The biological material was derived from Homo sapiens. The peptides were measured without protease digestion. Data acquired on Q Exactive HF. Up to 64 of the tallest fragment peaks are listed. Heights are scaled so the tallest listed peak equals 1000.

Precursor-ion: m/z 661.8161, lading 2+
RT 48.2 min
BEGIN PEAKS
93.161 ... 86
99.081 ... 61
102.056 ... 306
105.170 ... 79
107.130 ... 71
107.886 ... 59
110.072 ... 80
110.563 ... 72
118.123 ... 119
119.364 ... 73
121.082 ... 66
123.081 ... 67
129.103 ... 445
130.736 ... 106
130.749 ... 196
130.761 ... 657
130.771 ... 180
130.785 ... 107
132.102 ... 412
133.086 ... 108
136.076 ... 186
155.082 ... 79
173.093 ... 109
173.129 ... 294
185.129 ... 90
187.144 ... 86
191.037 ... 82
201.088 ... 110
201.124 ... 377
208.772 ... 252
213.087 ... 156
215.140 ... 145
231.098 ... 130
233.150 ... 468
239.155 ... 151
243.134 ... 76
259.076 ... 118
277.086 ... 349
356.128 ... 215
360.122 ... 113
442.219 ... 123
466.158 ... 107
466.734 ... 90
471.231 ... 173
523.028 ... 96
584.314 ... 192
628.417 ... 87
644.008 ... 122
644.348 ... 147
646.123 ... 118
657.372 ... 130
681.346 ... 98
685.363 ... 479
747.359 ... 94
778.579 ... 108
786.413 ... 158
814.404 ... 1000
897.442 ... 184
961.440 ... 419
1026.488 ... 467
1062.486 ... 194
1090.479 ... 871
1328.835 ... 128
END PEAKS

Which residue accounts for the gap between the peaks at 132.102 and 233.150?
Gap 101.048: threonine (T), residue mass 101.048.

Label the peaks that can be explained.
132.10 y1; 233.15 y2; 201.09 b2; 471.23 b4; 584.31 b5; 685.36 b6; 814.40 b7; 961.44 b8; 1090.48 b9; 215.14 y2-H2O; 897.44 b8-CH4SO; 1026.49 b9-CH4SO; 173.09 a2; 657.37 a6; 786.41 a7; 1062.49 a9; 102.06 Imm-E

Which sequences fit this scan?
- AENRLTEM[+15.9949]ETL, 0.99